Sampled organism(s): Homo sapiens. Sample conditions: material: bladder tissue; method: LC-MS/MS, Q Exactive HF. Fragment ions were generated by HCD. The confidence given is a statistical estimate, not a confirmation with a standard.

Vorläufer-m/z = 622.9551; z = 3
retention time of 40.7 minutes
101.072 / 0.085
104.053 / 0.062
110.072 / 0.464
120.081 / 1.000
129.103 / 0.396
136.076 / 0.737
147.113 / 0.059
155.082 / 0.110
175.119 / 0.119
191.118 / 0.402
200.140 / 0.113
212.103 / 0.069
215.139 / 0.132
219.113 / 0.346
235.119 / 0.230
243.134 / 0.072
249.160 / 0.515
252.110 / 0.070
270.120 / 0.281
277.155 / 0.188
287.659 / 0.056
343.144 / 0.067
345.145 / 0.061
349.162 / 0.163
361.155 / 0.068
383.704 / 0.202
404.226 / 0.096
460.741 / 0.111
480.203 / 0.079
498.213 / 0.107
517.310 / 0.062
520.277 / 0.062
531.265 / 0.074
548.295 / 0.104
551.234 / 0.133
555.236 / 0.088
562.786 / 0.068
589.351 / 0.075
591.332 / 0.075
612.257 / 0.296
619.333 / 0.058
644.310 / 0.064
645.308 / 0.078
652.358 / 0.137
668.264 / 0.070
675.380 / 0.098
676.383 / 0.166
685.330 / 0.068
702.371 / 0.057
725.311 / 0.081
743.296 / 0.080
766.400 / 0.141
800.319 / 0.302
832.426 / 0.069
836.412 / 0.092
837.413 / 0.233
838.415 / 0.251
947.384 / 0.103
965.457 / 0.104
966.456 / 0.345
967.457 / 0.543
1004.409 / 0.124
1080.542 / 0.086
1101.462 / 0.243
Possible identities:
1. FAAKPHNPGFGMGGPMHN - 0.99
Mods: none; Molecular formula: C83H119N25O21S2; Calculated mass: 1865.8454 Da; Backbone bonds with an ion: 12 of 17; Protein match: Interleukin enhancer-binding factor 3 (ILF3, Q12906); Protein positions: 614-631; Stretches of unproven order: F1-A2, A3-K4, P5-H6, P15-M16, H17-N18
Fragment annotation:
104.053,M immonium
110.072,H immonium
120.081,F immonium
155.082,PG internal
191.118,a2
200.140,AK internal
212.103,NP internal
219.113,b2
235.119,PH internal
252.110,y2-18
270.120,y2
343.144,MGGP internal
349.162,PHN internal
383.704,b7^2+
460.741,b9^2+
480.203,y4-18
498.213,y4
551.234,y11^2+
555.236,y5
562.786,b11^2+
612.257,y6
652.358,b6
685.330,b14^2+
725.311,y14^2+
743.296,y7
766.400,b7
800.319,y8
947.384,y9
1004.409,y10
1101.462,y11